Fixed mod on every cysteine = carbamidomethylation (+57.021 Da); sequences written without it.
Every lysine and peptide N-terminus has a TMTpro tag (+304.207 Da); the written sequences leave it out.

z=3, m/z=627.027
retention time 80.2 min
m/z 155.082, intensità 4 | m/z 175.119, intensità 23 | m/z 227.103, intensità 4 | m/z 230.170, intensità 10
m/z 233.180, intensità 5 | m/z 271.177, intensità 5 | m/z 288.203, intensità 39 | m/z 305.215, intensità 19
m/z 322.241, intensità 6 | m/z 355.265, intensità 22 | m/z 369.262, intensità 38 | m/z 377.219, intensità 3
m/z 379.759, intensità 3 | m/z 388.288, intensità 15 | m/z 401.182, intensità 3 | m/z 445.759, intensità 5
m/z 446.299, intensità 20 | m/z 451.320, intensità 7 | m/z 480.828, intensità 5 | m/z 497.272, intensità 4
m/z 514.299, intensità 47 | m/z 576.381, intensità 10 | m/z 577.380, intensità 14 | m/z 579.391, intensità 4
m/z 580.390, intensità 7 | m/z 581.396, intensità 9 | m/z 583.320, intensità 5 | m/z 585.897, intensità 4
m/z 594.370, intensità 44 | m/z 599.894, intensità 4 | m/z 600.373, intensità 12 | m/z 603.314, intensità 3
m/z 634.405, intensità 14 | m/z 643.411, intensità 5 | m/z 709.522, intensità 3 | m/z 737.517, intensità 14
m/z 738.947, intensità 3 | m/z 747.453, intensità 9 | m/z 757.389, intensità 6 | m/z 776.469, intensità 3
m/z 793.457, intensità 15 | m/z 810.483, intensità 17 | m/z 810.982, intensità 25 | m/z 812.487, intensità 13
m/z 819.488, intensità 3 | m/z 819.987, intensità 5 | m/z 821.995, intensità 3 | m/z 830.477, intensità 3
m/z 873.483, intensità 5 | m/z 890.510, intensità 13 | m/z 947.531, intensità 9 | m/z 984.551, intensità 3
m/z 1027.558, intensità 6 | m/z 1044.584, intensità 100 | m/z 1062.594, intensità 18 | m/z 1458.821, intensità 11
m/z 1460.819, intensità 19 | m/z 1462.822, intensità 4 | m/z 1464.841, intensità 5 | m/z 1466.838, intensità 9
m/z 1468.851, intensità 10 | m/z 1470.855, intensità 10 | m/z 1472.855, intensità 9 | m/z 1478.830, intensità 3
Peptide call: KPGPPLS[Phospho]PEIR
Chance of being right: 0.99
Next best: none in contention
Residues whose order the peaks leave open: P2-G3, P4-L6
Fragment matches: 1044.584 -> y10-H3PO4 | 514.299 -> y4 | 594.370 -> parent-H3PO4+++ | 288.203 -> y2 | 369.262 -> b1++ | 175.119 -> y1 | 446.299 -> b3++ | 305.215 -> whole tag | 793.457 -> y7-H3PO4 | 634.405 -> b7-H3PO4++ | 737.517 -> b1 | 890.510 -> y8-H3PO4 | 747.453 -> b9-H3PO4++ | 947.531 -> y9-H3PO4 | 583.320 -> y5-H3PO4 | 271.177 -> y2-NH3 | 445.759 -> y8-H3PO4++ | 497.272 -> y4-NH3 | 227.103 -> int PE | 599.894 -> b6++ | 155.082 -> int PG | 1462.822 -> b8 | 709.522 -> a1

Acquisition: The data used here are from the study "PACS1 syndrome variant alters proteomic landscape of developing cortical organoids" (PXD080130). The analysed material came from Homo sapiens. Sample conditions: material: cortical organoids. The protease used was trypsin. Fragment spectra were generated by HCD and measured on Orbitrap Fusion Lumos.